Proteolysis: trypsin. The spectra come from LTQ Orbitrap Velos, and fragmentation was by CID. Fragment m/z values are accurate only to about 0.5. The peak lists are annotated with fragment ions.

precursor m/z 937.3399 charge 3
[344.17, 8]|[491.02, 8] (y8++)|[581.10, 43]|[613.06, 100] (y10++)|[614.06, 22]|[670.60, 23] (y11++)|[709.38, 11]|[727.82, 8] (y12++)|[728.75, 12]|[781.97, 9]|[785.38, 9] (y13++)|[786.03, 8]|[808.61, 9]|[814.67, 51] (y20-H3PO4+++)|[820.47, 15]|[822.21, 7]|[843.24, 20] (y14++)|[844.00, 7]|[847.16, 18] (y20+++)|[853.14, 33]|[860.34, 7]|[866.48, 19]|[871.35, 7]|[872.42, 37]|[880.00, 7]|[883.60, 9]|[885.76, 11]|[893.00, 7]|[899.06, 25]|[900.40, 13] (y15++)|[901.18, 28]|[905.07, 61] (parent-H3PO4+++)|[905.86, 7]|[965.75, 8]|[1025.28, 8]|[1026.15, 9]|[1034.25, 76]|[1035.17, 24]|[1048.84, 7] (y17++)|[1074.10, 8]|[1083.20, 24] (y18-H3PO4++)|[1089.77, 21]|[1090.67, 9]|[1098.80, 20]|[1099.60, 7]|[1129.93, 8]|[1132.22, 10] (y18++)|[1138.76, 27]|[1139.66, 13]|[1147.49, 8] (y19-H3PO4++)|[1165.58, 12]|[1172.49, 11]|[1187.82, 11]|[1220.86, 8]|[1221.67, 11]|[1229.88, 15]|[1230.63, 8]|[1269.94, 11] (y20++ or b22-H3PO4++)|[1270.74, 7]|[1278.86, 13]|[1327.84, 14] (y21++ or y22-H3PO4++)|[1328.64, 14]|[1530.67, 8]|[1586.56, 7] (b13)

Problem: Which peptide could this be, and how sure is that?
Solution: GVDFES(+79.97)S(+79.97)EDDDDDPFM(+15.99)NTSSLRR (0.99)

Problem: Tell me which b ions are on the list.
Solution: b13.